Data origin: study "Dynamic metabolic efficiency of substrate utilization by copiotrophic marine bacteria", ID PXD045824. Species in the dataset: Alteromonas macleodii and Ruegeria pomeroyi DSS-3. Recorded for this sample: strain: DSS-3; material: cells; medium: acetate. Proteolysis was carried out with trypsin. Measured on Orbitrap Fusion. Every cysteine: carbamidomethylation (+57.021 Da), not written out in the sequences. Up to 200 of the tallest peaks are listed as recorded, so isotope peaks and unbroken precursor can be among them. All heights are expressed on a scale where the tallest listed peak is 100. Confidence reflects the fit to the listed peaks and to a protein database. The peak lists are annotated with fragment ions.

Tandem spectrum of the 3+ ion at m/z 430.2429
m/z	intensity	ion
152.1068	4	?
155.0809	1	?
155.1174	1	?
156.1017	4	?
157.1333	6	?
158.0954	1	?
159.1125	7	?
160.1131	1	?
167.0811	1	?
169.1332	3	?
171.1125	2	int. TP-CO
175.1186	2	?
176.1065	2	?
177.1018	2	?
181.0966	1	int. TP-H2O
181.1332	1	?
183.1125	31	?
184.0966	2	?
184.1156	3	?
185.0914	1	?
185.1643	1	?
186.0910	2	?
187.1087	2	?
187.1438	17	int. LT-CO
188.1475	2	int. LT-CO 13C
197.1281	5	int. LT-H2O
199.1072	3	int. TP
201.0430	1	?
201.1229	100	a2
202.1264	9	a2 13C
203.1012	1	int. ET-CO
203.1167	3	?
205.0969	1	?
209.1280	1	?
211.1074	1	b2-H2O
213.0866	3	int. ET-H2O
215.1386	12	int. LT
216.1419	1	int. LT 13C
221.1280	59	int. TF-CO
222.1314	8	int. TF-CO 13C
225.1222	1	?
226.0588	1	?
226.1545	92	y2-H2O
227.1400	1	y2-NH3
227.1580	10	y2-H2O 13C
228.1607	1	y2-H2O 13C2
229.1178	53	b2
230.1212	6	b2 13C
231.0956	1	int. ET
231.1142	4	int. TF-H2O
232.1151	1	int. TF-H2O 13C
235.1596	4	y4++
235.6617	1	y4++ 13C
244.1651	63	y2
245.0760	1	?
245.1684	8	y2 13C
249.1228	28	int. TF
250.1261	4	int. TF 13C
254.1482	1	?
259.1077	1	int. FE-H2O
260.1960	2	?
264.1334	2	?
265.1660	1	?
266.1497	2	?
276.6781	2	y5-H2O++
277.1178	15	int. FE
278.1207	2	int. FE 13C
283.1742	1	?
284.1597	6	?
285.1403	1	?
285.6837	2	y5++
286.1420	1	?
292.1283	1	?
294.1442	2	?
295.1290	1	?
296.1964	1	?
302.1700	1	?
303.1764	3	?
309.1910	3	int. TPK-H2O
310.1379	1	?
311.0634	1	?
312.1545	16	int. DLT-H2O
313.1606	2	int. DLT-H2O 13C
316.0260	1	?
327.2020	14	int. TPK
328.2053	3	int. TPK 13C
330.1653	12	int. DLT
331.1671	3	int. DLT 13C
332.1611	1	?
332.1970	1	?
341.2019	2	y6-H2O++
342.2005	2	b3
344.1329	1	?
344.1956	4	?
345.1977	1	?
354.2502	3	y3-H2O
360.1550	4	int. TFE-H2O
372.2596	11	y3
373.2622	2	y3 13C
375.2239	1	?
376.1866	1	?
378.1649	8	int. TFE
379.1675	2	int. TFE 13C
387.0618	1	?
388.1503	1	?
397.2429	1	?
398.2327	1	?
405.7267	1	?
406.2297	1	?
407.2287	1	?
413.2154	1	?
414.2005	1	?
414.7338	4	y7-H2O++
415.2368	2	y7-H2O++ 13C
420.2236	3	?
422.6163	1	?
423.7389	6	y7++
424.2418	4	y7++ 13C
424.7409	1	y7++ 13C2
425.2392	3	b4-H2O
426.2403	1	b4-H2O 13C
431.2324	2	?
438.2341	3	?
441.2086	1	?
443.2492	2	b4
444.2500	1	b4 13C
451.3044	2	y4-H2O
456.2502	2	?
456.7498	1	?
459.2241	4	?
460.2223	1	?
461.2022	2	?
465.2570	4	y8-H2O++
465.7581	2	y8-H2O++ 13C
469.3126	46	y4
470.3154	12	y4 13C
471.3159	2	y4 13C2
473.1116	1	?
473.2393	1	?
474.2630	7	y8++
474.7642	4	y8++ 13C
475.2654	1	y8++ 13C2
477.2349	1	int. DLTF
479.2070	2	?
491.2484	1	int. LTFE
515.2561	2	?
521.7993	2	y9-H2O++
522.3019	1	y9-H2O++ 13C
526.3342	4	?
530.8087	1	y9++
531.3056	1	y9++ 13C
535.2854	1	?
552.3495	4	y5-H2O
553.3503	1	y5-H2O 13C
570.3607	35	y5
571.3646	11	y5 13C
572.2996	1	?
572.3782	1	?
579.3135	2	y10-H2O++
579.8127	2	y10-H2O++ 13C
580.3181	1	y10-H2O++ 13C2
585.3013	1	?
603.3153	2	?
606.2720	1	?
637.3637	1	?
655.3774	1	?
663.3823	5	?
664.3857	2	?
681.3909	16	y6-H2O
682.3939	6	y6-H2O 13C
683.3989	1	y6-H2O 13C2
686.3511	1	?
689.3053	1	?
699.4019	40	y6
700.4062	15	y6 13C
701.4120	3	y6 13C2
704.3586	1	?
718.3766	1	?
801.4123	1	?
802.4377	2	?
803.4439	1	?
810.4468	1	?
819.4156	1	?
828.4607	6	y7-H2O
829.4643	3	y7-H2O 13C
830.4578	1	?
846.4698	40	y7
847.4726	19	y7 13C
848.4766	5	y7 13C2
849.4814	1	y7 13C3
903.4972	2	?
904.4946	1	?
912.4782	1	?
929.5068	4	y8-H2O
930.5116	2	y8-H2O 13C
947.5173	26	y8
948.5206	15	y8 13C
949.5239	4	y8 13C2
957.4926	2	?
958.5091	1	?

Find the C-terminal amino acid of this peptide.
Lysine, i.e. K.

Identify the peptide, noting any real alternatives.
LDLTFETPKPK (0.99)

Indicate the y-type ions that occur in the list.
y2, y3, y4, y5, y6, y7, y8 and y9.

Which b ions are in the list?
b2, b3 and b4.

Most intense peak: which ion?
The signal at m/z 201.1229 corresponds to a2, namely the first 2 residues (LD), charge 1+, minus CO.

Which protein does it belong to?
Aspartyl/glutamyl-tRNA(Asn/Gln) amidotransferase subunit B (gatB, Q5LPK1, Ruegeria pomeroyi), residues 2 to 12.